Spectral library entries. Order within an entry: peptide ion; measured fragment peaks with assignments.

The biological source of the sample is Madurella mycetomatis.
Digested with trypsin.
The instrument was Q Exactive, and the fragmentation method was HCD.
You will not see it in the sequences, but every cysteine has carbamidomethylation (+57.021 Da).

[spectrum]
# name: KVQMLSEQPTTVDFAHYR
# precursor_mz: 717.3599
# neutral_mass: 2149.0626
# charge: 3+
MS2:
[147.113,30.5]
[167.082,12.5]
[171.112,15.7]
[175.119,48.9] "y1"
[181.097,17.2]
[195.113,14.4]
[197.128,20.8]
[201.124,29.5] "LS internal"
[211.143,12.1] "b2-NH3"
[217.081,18.5] "SE internal"
[221.092,12.4]
[226.119,12.2] "QP internal"
[226.155,14.5]
[227.175,13.5]
[228.134,24.6] "VQ internal"
[244.165,13.7]
[251.102,13.1]
[260.106,19.6] "QM internal"
[267.109,16.3]
[279.098,46.6]
[282.145,17.4]
[283.143,14.2]
[317.218,25.4]
[324.133,14.2]
[356.165,12.5]
[373.191,21.8] "QML internal"
[388.187,13.7]
[446.261,32.6]
[454.229,19.5] "y7++"
[455.229,24.7]
[457.723,22.8]
[458.216,32.6] "y3-NH3"
[459.208,15.0]
[475.241,25.6] "y3"
[485.249,13.7]
[487.198,15.1]
[487.268,12.5] "b4"
[489.279,25.8]
[503.219,12.2]
[546.282,23.1] "y4"
[573.232,12.5]
[583.319,20.4] "b5-NH3"
[600.351,19.8] "b5"
[640.340,47.8]
[658.307,13.0]
[687.389,13.4] "b6"
[693.349,100.0] "y5"
[803.404,45.2]
[808.378,80.2] "y6"
[833.451,18.5]
[906.393,20.2]
[907.426,45.0] "y7"
[914.444,35.3]
[919.467,19.8]
[944.481,23.6] "b8"
[1008.491,66.8] "y8"
[1021.422,27.1]
[1046.497,20.3]
[1109.534,24.0] "y9"
[1118.491,20.8]
[1188.579,21.4] "y10-H2O"
[1206.585,76.0] "y10"
[1305.637,15.5]
[1925.263,16.6]
Certainty: 99%

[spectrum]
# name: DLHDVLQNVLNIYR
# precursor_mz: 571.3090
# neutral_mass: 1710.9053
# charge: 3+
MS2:
[156.822,6.7]
[158.093,8.1] "y1-NH3"
[175.119,37.8] "y1"
[183.973,7.2]
[200.139,11.1] "LN-CO internal"
[226.082,10.9]
[228.134,27.5] "LN internal"
[253.093,17.4] "HD internal"
[321.156,19.7] "y2-NH3"
[322.979,7.7]
[333.180,9.3]
[338.181,11.7] "y2"
[352.163,13.4] "HDV internal"
[366.176,26.2] "b3"
[481.204,71.6] "b4"
[548.283,15.1] "y4-NH3"
[552.279,19.0] "a5"
[565.306,57.7] "y4"
[580.272,87.7] "b5"
[678.392,100.0] "y5"
[693.359,35.4] "b6"
[891.504,16.5] "y7"
[935.464,16.0] "b8"
[977.551,19.2]
[1216.488,13.0]
Certainty: 99%

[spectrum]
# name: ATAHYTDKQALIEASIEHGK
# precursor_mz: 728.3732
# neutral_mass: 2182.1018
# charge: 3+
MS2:
[155.081,25.5] "b2-H2O"
[157.133,13.0]
[164.082,10.4]
[173.092,10.7] "b2"
[181.109,9.4] "AH-CO internal"
[192.077,10.5]
[195.087,33.5] "HG internal"
[199.180,12.6]
[204.134,33.8] "y2"
[209.103,23.9] "AH internal"
[215.138,10.6] "IE-CO internal"
[221.103,10.8]
[226.118,14.4] "b3-H2O"
[243.133,10.7] "IE internal"
[249.097,14.1] "EH-H2O internal"
[267.109,25.2] "EH internal"
[273.135,9.7] "HY-CO internal"
[282.145,14.3]
[301.129,23.8] "HY internal"
[323.182,12.7] "y3-H2O"
[341.193,100.0] "y3"
[353.194,38.2] "a4"
[361.244,10.8]
[378.177,15.8]
[381.187,42.1] "b4"
[383.194,13.0]
[422.702,12.3]
[435.199,15.8]
[452.232,20.7] "y4-H2O"
[453.224,14.4]
[465.243,9.8]
[467.225,9.7] "SIEH internal"
[470.235,38.3] "y4"
[499.737,13.7] "b9-H2O++"
[508.744,12.6] "b9++"
[510.266,14.0]
[516.255,19.7] "a5"
[530.252,9.7]
[544.255,56.9] "b5"
[548.294,10.5]
[559.347,66.4]
[578.296,21.6]
[586.806,19.3]
[592.295,10.1] "b11-NH3++"
[618.288,12.6]
[639.312,9.4]
[645.302,19.6] "b6"
[662.323,10.0]
[667.314,13.7]
[670.349,39.1] "y6"
[723.379,15.6] "y7-H2O"
[741.390,55.0] "y7"
[752.394,9.8]
[760.326,49.0] "b7"
[777.352,33.5]
[834.412,9.4]
[852.422,22.9] "y8-H2O"
[870.427,75.8] "y8"
[888.418,26.4] "b8"
[983.509,61.0] "y9"
[998.484,12.6]
[1016.492,11.5] "b9"
[1096.595,19.0] "y10"
[1167.638,17.5] "y11"
Certainty: 99%